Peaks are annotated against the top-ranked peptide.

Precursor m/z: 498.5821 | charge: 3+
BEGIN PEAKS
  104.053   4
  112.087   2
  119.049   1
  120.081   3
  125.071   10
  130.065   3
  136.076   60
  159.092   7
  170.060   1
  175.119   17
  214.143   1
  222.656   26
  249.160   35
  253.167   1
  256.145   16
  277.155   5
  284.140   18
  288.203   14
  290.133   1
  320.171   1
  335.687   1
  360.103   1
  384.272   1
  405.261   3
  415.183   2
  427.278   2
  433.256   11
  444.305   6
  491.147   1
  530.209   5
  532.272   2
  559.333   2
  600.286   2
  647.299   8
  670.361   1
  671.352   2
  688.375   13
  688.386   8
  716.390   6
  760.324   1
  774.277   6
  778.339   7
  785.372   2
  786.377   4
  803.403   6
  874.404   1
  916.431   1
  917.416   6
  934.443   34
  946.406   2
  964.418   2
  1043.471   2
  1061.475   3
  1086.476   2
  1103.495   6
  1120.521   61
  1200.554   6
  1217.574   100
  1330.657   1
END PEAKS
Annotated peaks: -
Possible identities: not identified
Measured neutral mass: 1492.724 Da

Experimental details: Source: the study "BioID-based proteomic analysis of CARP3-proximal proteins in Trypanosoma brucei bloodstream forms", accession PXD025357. Sample species: Trypanosoma brucei. Sample conditions: material: cells; time: bloodstream form. Protein digestion was performed with trypsin. MS instrument: Q Exactive. Peaks come from MaxQuant's processed lists, in which most multiply charged fragments are given as 1+.